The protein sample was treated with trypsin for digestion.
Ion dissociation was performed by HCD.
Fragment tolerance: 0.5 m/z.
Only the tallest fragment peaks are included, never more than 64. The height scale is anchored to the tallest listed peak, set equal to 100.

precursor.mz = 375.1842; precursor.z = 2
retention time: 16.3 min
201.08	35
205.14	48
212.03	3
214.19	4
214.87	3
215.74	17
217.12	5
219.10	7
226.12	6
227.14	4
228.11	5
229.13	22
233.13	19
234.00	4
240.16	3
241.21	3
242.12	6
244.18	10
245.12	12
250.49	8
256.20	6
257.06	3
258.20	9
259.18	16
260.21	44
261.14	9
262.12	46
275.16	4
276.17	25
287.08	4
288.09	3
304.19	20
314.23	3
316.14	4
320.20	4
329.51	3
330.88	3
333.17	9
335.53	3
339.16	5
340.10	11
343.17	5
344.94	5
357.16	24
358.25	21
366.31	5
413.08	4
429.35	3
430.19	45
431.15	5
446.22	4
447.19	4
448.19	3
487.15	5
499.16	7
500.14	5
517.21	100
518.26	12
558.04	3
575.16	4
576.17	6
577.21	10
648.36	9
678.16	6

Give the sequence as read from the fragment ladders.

Precursor: m/z 375.1842; charge: 2+; neutral mass: 748.354 Da.

The y-ion series, read from the C-terminus, with a start of 19.018 (water plus a proton):
y2 262.12: +243.10 = a gap, perhaps D + K/Q, or E + N, or G + W, or R + S
y3 333.17: +71.05 = A
y4 430.19: +97.02 = P
y5 517.21: +87.02 = S
y6 648.36: +131.15 = M
What is left from the last y ion to MH+: 101.00 = T

Stepping through the b ions from the N-terminus, beginning from a proton (1.007):
b2 233.13: +232.12 = a gap, perhaps M + T
b3 320.20: +87.07 = S
b(n) 575.16: +254.96 = a gap, perhaps R + V
How far from the last b ion to MH+ minus water? 156.19 = R

Joining the ladders at b 575.16 and y 262.12: 86.91 = S

The matching peptide is TMSPASR; 748.354 Da is its calculated mass.

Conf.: firm
Matched peaks: 262.12: y(2) | 333.17: y(3) | 430.19: y(4) | 215.74: y(4)++ | 517.21: y(5) | 259.18: y(5)++ | 648.36: y(6) | 233.13: b(2) | 320.20: b(3) | 575.16: b(6) | 244.18: y(2)-H2O | 245.12: y(2)-NH3 | 205.14: a(2) | 431.15: y(4) isotope | 518.26: y(5) isotope